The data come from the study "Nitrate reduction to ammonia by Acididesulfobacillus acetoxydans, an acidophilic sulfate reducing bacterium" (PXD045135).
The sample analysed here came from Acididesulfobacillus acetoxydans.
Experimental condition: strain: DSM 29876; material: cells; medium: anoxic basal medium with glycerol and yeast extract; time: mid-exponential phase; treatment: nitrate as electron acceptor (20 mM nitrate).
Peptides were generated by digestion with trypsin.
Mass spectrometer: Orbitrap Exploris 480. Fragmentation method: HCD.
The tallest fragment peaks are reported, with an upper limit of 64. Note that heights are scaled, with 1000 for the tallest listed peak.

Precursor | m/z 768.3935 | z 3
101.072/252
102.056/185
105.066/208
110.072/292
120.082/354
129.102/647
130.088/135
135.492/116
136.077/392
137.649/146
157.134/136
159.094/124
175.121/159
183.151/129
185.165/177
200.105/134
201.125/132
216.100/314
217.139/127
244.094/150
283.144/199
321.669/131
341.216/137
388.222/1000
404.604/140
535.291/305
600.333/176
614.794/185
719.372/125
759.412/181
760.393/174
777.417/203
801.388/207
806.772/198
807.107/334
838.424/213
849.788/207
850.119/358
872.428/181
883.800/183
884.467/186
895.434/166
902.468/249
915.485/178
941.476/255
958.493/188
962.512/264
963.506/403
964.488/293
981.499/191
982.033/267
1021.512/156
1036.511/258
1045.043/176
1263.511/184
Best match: SQEEAKQIAQDLGQELFPSGK (highly likely, 90%)
PTMs: none; Precursor mass error: +6.3 ppm; Explained intensity: 38%; Backbone bonds with an ion: 8 of 20; Protein match: Major facilitator super MFS 1 (DEACI_1354, A0A8S0WX38); Taxon: Acididesulfobacillus acetoxydans; Observed mass: 2302.159 Da; Order not shown by the fragments: S1-Q2, A5-Q7, I8-D11, G13-Q14, E15-L16, P18-K21
Ions assigned:
101.072/252 (imm Q)
102.056/185 (imm E)
105.066/208 (unassigned)
110.072/292 (unassigned)
120.082/354 (imm F)
129.102/647 (y1-H2O)
130.088/135 (y1-NH3)
135.492/116 (unassigned)
136.077/392 (unassigned)
137.649/146 (unassigned)
157.134/136 (unassigned)
159.094/124 (unassigned)
175.121/159 (unassigned)
183.151/129 (unassigned)
185.165/177 (unassigned)
200.105/134 (unassigned)
201.125/132 (unassigned)
216.100/314 (b2)
217.139/127 (unassigned)
244.094/150 (unassigned)
283.144/199 (unassigned)
321.669/131 (unassigned)
341.216/137 (unassigned)
388.222/1000 (y4)
404.604/140 (unassigned)
535.291/305 (y5)
600.333/176 (unassigned)
614.794/185 (b11²⁺)
719.372/125 (unassigned)
759.412/181 (y7-H2O)
760.393/174 (y7-NH3)
777.417/203 (y7)
801.388/207 (b7)
806.772/198 (unassigned)
807.107/334 (unassigned)
838.424/213 (unassigned)
849.788/207 (unassigned)
850.119/358 (unassigned)
872.428/181 (unassigned)
883.800/183 (unassigned)
884.467/186 (unassigned)
895.434/166 (unassigned)
902.468/249 (unassigned)
915.485/178 (y17²⁺)
941.476/255 (unassigned)
958.493/188 (b17²⁺)
962.512/264 (y9)
963.506/403 (unassigned)
964.488/293 (unassigned)
981.499/191 (unassigned)
982.033/267 (unassigned)
1021.512/156 (unassigned)
1036.511/258 (unassigned)
1045.043/176 (unassigned)
1263.511/184 (unassigned)